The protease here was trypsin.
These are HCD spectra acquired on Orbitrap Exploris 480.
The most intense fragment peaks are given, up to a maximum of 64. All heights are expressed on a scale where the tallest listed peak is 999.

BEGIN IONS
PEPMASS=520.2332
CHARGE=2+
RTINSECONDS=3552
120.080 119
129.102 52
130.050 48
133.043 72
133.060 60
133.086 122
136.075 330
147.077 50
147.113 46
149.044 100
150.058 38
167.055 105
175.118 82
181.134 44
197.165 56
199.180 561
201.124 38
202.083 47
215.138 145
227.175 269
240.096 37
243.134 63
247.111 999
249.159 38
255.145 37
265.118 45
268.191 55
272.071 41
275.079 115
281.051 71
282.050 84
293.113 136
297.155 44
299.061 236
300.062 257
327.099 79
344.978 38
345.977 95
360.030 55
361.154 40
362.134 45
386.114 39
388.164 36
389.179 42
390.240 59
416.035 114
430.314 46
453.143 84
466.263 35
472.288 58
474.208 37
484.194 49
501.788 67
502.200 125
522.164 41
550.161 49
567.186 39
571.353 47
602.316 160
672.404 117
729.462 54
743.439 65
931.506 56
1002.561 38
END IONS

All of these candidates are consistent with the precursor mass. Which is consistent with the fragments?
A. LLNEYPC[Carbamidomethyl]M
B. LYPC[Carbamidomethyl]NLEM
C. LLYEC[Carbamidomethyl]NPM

C, LLYEC[Carbamidomethyl]NPM. b and y ions matched to peaks: 2 for A, 1 for B and 5 for C.

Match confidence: fairly high
Assigned peaks:
| m/z | ion |
|---|---|
| 133.043 | Imm-C(cam) |
| 136.075 | Imm-Y |
| 150.058 | y1 |
| 199.180 | a2 |
| 227.175 | b2 |
| 247.111 | y2 |
| 361.154 | y3 |
| 390.240 | b3 |
| 453.143 | internal-YEC[Carbamidomethyl] |
| 567.186 | internal-YEC[Carbamidomethyl]N |